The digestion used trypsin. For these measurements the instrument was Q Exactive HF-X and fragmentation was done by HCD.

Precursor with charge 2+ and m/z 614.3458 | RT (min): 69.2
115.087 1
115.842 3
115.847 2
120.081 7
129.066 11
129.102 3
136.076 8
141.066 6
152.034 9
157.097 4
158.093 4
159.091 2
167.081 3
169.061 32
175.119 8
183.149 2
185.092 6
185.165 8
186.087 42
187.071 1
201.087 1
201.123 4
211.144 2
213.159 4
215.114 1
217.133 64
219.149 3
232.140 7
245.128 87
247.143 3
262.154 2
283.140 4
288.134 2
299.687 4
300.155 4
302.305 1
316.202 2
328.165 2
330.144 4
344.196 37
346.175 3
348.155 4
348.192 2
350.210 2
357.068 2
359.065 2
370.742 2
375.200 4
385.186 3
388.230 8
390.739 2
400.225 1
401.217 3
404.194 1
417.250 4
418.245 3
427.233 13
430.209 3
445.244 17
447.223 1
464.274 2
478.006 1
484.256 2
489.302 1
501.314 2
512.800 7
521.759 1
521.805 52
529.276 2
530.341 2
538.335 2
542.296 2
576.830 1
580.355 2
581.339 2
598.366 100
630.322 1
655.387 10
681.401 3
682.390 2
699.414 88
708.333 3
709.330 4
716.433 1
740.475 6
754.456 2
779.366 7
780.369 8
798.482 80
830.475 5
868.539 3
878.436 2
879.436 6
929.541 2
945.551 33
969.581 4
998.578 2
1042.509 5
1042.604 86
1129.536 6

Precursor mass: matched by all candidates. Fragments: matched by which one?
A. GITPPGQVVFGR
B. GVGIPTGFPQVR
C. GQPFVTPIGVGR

The peptide is GQPFVTPIGVGR (C).

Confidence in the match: 0.99
Assignments: y6 = 598.366; y7 = 699.414; int. PF = 245.128; y10 = 1042.604; y8 = 798.482; int. PF-CO = 217.133; y10^2 = 521.805; b2 = 186.087; int. PFV = 344.196; y9 = 945.551; b2-NH3 = 169.061; int. PFVT = 445.244; y1 = 175.119; y4 = 388.230; immonium F = 120.081; y10-H2O^2 = 512.800; y2 = 232.140; a2 = 158.093; int. GV = 157.097; y6^2 = 299.687; int. VT = 201.123; b3 = 283.140; int. FV-CO = 219.149; b4 = 430.209; int. FV = 247.143; y7-H2O = 681.401; int. GV-CO = 129.102; b5 = 529.276; y6-NH3 = 581.339; y7-NH3 = 682.390; y8-H2O^2 = 390.739; y7^2 = 350.210; int. PI-CO = 183.149; int. PI = 211.144; int. FVT = 348.192; y5 = 501.314; y9-H2O^2 = 464.274; int. PFVTP = 542.296; y11-H2O^2 = 576.830; y2-NH3 = 215.114; b6 = 630.322